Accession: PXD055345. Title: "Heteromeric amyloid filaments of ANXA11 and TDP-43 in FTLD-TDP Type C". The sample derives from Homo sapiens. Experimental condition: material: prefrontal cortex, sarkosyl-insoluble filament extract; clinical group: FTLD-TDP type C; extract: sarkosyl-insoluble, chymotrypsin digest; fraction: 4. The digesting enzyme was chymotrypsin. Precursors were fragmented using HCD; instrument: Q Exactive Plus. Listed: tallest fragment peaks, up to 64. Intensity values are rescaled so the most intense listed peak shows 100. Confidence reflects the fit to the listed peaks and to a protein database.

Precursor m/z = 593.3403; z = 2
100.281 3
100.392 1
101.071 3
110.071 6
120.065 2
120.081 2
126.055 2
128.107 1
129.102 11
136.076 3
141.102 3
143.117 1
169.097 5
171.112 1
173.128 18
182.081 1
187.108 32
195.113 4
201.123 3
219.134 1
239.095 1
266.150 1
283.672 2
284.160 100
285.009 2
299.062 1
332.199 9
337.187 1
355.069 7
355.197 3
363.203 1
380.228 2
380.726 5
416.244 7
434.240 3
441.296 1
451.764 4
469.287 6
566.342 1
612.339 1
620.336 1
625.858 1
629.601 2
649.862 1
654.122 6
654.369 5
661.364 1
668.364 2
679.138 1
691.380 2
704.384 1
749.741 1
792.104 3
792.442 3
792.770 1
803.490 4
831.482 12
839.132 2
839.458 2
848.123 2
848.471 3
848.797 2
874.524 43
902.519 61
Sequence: GLRAAPPPAAPPA, 0.99
Mods: none; Monoisotopic mass: 1184.6666 Da; Error: -0.5 ppm; Explained intensity: 72%; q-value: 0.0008; Organism: Homo sapiens; Precursor neutral mass: 1184.666 Da; Peptide ends: one end was not made by the enzyme
Fragment ions:
m/z 187.108: y2 +PA
m/z 284.160: y3 +P
m/z 355.197: y4 +A
m/z 620.336: y7 +PPA
m/z 171.112: b2 +GL
m/z 469.287: b5 +RAA
m/z 566.342: b6 +P
m/z 283.672: b6++
m/z 332.199: b7++ +P
m/z 380.726: b8++ +P
m/z 831.482: b9 +A
m/z 416.244: b9++
m/z 902.519: b10 +A
m/z 451.764: b10++
m/z 169.097: y2-H2O
m/z 266.150: y3-H2O
m/z 337.187: y4-H2O
m/z 143.117: a2
m/z 441.296: a5
m/z 803.490: a9
m/z 874.524: a10
m/z 195.113: internal-PP
m/z 363.203: internal-APPP
m/z 434.240: internal-PPPAA